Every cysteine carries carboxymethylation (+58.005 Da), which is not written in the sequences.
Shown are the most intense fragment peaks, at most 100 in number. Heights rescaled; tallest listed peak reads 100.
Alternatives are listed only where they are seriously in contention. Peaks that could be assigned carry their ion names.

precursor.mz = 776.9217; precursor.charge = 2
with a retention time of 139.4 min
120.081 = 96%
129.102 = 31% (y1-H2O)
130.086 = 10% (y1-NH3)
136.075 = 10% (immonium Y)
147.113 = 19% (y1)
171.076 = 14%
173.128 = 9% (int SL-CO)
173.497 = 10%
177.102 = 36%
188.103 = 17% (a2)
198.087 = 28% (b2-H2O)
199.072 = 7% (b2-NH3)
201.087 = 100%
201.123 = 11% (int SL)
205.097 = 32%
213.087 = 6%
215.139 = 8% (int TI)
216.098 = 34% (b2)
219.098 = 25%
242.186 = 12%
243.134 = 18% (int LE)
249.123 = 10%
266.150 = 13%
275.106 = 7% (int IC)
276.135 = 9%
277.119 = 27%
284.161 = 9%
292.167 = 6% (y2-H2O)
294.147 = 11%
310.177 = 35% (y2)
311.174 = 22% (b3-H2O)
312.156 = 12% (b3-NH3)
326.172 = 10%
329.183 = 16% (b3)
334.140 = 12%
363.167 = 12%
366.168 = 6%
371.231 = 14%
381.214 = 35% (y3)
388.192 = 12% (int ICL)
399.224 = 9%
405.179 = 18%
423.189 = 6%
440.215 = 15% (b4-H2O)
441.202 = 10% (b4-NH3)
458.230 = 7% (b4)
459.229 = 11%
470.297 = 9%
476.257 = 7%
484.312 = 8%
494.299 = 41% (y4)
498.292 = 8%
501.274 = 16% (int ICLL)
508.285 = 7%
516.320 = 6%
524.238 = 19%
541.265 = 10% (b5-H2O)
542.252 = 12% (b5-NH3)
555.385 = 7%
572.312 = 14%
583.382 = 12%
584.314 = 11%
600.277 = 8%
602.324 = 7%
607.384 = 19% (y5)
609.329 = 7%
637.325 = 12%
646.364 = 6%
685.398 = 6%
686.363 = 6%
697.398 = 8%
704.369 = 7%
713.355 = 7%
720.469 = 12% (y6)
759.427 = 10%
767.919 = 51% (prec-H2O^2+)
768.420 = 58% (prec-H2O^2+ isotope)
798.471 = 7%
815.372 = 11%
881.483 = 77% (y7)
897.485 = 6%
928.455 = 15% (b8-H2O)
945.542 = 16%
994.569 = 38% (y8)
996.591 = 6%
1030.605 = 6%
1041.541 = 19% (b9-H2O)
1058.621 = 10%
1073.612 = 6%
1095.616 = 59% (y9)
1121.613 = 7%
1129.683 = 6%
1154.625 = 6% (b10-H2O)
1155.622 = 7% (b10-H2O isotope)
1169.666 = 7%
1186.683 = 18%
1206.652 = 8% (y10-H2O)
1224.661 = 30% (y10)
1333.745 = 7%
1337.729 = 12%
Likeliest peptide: QSLETICLLLAYK - 0.99
Formula: C70H117N15O22S | Precursor error: +4.5 ppm | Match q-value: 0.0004 | Order not fixed by the main ion series: Q1-S2
Probable co-eluting peptide: LKEIVTNFLAGFEA (2+, m/z 776.43): y2 219.098, b2 242.186, y3 366.168, b3 371.231, y4 423.189, b4 484.312, b5 583.382, b7 798.471, b8 945.542, b11 1186.683

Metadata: This sample is of Homo sapiens origin. Conditions of this sample: material: immortalized podocytes, streptavidin pulldown. The digest was prepared with trypsin. The spectra were recorded on Orbitrap Fusion.